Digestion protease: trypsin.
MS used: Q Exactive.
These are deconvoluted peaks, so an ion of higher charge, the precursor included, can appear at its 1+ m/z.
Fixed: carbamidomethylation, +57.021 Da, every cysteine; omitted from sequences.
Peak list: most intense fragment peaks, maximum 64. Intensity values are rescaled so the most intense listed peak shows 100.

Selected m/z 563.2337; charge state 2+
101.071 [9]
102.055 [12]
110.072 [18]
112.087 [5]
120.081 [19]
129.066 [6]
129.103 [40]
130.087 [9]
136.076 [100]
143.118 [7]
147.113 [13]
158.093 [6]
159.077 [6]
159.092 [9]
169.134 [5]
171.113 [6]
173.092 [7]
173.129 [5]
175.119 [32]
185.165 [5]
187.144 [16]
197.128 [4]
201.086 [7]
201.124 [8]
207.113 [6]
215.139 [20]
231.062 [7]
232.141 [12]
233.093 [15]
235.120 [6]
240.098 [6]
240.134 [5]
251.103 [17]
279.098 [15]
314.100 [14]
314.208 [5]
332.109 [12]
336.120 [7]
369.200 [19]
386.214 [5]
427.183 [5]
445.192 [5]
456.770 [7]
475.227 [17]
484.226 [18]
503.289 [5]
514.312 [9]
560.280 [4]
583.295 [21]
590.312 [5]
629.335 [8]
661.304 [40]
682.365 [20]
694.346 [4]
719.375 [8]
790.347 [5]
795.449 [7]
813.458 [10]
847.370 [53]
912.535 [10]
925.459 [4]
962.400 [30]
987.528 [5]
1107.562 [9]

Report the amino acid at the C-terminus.
Arginine, R.

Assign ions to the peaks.
175.12 is y1 +R; 232.14 is y2 +G; 475.23 is y4 +NE; 661.30 is y5 +W; 790.35 is y6 +E; 847.37 is y7 +G; 962.40 is y8 +D; 279.10 is b2 +YD; 336.12 is b3 +G; 158.09 is y1-NH3; 251.10 is a2; 102.06 is E immonium; 112.09 is R-NH3 immonium; 136.08 is Y immonium; 159.09 is W immonium

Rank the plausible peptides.
YDGEWNEGR
Assignment confidence: 99%
Alternative assignments: none